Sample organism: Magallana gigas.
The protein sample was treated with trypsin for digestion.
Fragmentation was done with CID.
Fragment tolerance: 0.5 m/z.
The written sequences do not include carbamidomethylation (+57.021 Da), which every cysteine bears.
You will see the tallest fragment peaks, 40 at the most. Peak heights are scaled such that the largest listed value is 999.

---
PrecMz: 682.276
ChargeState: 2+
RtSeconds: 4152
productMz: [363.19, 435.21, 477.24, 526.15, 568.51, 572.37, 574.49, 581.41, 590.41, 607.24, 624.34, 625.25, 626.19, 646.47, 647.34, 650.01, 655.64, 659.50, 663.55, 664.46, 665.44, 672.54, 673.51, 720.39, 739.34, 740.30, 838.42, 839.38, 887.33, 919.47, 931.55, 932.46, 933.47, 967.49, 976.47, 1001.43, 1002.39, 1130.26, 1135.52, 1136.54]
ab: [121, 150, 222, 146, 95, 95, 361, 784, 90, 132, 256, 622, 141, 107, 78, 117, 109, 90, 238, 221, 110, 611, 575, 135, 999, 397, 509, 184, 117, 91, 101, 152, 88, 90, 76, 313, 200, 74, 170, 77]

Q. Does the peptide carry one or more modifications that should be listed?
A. No, nothing to report.

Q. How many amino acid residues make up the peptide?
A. 11 residues long.

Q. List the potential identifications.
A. SDCYVDFDQSK - 99%

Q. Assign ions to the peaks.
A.
y6: 739.34
y9++: 581.41
b5: 625.25
y7: 838.42
y8: 1001.43
y5: 624.34
y4: 477.24
b8: 1002.39
y7 iso1: 839.38
b4: 526.15
b5 iso1: 626.19
b5-H2O or y5-NH3: 607.24
b3: 363.19
b7: 887.33
y9-H2O++: 572.37
b9: 1130.26

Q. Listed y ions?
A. y4, y5, y6, y7, y8 and y9.

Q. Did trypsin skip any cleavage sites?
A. Count: 0.